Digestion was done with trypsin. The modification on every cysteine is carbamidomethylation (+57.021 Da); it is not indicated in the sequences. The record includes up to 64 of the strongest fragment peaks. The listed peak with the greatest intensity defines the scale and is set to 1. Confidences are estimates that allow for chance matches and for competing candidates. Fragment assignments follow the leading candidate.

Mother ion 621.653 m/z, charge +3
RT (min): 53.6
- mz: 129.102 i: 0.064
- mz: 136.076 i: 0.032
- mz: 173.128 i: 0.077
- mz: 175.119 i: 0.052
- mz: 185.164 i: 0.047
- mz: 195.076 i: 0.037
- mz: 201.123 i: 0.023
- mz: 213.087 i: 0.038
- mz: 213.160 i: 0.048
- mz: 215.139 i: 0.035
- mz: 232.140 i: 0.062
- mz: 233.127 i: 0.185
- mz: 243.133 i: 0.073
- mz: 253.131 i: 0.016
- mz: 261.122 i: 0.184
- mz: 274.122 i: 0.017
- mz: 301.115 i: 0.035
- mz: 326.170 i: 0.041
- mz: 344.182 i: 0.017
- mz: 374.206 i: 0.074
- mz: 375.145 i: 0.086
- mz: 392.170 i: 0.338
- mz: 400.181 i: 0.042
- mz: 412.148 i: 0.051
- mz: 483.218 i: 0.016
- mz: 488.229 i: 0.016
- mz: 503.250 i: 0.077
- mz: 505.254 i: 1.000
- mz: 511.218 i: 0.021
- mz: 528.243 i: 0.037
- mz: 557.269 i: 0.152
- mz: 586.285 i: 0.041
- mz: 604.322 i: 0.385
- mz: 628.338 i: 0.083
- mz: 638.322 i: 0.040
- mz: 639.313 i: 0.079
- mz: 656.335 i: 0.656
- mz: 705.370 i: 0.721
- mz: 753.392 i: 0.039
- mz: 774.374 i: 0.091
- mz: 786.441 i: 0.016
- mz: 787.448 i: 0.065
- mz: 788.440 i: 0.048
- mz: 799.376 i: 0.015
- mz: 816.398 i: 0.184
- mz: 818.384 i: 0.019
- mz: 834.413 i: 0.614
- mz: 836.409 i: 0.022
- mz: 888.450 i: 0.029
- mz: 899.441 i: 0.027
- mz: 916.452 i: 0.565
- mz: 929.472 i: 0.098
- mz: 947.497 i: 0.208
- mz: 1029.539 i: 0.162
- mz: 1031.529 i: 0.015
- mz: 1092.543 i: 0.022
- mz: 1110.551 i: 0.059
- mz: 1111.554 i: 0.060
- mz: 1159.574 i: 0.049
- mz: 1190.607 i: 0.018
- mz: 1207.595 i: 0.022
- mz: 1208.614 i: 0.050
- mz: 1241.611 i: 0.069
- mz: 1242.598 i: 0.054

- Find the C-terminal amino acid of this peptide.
  Arginine (R)

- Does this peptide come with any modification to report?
  No, none.

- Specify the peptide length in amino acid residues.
  Peptide length = 16 residues.

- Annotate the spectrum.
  {"175.119": "y1", "232.140": "y2", "392.170": "y3", "505.254": "y4", "253.131": "y4(2+)", "604.322": "y5", "705.370": "y6", "834.413": "y7", "947.497": "y8", "1110.551": "y9", "557.269": "b5", "656.335": "b6", "753.392": "b7", "916.452": "b8", "1029.539": "b9", "375.145": "y3-NH3", "488.229": "y4-NH3", "344.182": "y6-H2O(2+)", "1092.543": "y9-H2O", "638.322": "b6-H2O", "639.313": "b6-NH3", "1241.611": "b11-H2O", "1242.598": "b11-NH3", "836.409": "b15-NH3(2+)", "628.338": "a6", "888.450": "a8", "173.128": "int(TV-CO)", "185.164": "int(VI-CO)", "201.123": "int(TV)", "213.160": "int(VI)", "215.139": "int(LE-CO)", "233.127": "int(PY-CO)", "243.133": "int(LE)", "261.122": "int(PY)", "274.122": "int(IC)", "301.115": "int(GQD)", "374.206": "int(PYL)", "400.181": "int(GQDV)", "503.250": "int(PYLE)", "136.076": "immonium Y", "1111.554": "y9 isotope"}

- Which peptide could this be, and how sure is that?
  1) KQGQDVPYLETVICGR: 99%

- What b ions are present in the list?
  b5, b6, b7, b8 and b9.

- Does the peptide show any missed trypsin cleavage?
  Missed cleavage count: 1; located after K1.

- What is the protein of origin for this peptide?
  Ran GTPase activating protein 1 (SMACR_02927, A0A8S8ZUX9), residues 160 to 175.

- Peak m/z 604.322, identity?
  The ion observed at m/z 604.322 is y5. It represents the last 5 residues (VICGR), charge 1+.